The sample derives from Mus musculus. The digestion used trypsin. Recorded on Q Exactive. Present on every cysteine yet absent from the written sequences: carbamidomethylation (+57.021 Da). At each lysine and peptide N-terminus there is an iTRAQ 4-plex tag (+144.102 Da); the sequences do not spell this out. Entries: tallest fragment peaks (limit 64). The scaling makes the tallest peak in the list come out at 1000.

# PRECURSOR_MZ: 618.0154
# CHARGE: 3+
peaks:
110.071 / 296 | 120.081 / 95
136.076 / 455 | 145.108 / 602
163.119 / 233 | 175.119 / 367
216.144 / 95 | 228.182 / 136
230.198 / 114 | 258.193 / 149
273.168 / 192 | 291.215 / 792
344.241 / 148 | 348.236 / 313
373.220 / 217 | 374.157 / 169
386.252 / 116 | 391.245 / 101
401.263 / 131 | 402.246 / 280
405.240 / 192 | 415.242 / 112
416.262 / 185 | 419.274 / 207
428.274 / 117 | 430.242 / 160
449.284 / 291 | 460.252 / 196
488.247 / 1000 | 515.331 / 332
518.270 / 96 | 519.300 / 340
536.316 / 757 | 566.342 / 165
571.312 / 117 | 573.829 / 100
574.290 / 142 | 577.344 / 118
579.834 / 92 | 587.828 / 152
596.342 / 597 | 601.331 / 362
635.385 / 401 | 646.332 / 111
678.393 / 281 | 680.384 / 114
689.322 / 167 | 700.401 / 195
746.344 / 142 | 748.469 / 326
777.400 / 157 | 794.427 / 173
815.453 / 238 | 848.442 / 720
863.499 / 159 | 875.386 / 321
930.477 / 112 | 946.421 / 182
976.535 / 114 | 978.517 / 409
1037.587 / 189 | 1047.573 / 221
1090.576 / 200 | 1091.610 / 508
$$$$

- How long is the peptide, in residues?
  13 residues.

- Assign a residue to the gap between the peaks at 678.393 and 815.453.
  Between the peaks lies a gap of 137.060, matching histidine (H), for which the residue mass is 137.059.

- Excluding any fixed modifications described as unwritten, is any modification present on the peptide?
  Negative.

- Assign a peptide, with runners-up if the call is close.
  YKTQIDHYVGIAR (99%)

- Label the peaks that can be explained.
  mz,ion
110.07,imm. H
136.08,imm. Y
145.11,whole tag
175.12,y1
405.24,b4 2+
416.26,y4
515.33,y5
519.30,b6 2+
587.83,b7 2+
678.39,y6
815.45,y7
930.48,y8
1037.59,b6